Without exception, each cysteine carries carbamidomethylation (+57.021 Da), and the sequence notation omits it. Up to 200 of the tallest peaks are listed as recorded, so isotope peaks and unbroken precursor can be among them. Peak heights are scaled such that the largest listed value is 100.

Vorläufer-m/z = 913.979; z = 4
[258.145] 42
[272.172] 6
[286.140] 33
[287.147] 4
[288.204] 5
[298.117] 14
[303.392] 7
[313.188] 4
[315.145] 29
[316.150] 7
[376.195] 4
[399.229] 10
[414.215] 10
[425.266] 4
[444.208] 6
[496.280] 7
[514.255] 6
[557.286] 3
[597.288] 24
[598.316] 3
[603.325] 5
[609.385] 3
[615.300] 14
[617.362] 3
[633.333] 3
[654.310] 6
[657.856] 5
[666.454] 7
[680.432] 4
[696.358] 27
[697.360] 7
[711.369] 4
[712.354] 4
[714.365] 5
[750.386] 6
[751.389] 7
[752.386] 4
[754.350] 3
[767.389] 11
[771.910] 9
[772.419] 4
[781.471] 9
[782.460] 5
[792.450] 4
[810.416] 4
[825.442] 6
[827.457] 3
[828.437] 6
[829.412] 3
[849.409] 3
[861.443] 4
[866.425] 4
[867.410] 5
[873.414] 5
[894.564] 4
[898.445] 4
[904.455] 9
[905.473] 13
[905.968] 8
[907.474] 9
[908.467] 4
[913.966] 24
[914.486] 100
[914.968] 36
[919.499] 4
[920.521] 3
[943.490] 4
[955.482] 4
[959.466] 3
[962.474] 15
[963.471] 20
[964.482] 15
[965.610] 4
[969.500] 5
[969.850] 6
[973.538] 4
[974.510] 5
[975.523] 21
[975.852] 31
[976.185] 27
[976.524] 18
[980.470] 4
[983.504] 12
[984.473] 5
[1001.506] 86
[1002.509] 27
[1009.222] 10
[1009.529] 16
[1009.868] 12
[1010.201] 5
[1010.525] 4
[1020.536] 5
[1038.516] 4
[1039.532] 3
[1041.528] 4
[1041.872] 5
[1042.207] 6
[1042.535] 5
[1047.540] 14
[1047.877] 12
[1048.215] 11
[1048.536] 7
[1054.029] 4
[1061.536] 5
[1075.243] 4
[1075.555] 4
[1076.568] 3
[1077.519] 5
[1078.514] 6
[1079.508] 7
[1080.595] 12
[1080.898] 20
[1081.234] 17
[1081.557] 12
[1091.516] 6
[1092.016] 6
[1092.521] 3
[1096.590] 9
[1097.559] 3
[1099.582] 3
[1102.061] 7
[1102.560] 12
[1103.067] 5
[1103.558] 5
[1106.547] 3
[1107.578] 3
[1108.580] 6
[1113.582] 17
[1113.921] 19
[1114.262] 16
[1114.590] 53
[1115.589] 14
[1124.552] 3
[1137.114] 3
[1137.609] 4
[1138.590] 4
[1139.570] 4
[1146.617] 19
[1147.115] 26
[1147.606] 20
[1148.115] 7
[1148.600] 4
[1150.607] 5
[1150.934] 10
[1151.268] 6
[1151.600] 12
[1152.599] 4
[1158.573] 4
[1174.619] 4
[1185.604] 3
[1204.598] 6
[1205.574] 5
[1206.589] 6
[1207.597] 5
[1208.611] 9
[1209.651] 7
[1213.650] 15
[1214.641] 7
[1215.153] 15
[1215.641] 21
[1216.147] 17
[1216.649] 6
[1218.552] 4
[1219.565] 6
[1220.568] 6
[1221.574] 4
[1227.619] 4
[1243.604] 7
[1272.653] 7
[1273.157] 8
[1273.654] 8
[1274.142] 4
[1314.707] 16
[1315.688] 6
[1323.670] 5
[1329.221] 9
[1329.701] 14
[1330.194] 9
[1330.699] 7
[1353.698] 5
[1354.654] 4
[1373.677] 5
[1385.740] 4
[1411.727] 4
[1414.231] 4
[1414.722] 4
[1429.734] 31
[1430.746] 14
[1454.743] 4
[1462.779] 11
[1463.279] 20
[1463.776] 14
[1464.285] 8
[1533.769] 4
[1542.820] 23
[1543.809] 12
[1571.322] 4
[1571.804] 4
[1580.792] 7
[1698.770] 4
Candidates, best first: {"WQVVDTPGILDHPLEDRNTIEMQAITALAHLR": 0.90}
Modified residues: none; Elemental formula: C161H258N46O49S; Monoisotopic mass: 3651.8831 Da; Explained intensity: 28%; Cleavages seen: 22 of 31; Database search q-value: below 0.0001; From protein: GTP-binding protein 4 (GTPBP4, Q9BZE4); Observed mass: 3651.887 Da; Order not fixed by the main ion series: W1-Q2, P13-L14, E15-D16, R17-I20, M22-Q23, L28-A29, L31-R32
Explained peaks: 288.204 [y2], 298.117 [b2-17], 313.188 [internal QAI], 315.145 [b2], 316.150 [internal VDT], 414.215 [b3], 425.266 [y3], 496.280 [internal PGILD], 609.385 [y5], 633.333 [internal PGILDH], 680.432 [y6], 767.389 [b20^3], 781.471 [y7], 810.416 [b21^3], 894.564 [y8], 919.499 [y16^2], 965.610 [y9], 975.523 [y26^3], 975.852 [y26^3 M+1], 976.185 [y26^3 M+2], 976.524 [y26^3 M+3], 1009.222 [y27^3], 1041.528 [y18^2], 1047.540 [y28^3], 1047.877 [y28^3 M+1], 1048.215 [y28^3 M+2], 1113.582 [y30^3], 1113.921 [y30^3 M+1], 1114.262 [y30^3 M+2], 1114.590 [y30^3 M+3], 1146.617 [y20^2], 1147.115 [y20^2 M+1], 1150.607 [b20^2], 1206.589 [b21-17^2], 1215.153 [y21^2], 1272.653 [y22^2], 1273.157 [y22^2 M+1], 1273.654 [y22^2 M+2], 1329.221 [y23^2], 1385.740 [y24^2], 1414.231 [y25^2], 1414.722 [y25^2 M+1], 1462.779 [y26^2], 1463.279 [y26^2 M+1], 1463.776 [y26^2 M+2], 1464.285 [y26^2 M+3], 1571.804 [b14]

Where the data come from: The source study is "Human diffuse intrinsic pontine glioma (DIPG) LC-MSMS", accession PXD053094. Species of origin: Homo sapiens. Sample conditions: material: anti-Flag immunoprecipitate from whole-cell lysate; extract: Flag affinity pull-down, SDS-PAGE gel bands. Proteins were digested with trypsin. These are HCD spectra acquired on Q Exactive HF.